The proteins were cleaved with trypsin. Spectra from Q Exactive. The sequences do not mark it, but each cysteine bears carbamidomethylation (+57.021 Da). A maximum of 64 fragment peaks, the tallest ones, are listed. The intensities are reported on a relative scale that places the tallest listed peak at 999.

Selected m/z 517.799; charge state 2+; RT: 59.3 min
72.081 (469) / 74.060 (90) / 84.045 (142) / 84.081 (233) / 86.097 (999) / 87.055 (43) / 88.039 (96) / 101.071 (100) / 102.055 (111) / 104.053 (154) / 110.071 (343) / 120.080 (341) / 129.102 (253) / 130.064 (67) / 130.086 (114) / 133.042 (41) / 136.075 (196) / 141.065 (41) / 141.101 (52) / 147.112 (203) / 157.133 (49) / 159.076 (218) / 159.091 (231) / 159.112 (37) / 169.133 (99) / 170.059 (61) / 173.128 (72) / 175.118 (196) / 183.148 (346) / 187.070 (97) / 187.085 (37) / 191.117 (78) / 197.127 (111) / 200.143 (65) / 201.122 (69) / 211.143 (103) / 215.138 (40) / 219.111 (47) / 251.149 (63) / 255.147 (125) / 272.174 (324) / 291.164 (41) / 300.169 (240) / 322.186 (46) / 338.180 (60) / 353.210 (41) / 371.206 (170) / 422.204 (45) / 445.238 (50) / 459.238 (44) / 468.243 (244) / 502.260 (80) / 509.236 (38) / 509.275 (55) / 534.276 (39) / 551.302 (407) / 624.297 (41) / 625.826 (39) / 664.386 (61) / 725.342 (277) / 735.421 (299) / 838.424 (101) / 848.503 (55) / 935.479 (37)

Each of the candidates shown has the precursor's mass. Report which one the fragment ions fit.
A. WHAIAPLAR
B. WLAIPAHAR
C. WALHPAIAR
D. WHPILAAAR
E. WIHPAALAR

The answer is B. Matched b and y ions stand at 2 for A, 7 for B, 4 for C, 3 for D and 5 for E.

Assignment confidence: firm
Annotated peaks:
mz,ion
86.097,L/I immonium
110.071,H immonium
159.091,W immonium
175.118,y1
272.174,a2
300.169,b2
371.206,b3
534.276,y5-NH3
551.302,y5
664.386,y6
735.421,y7
848.503,y8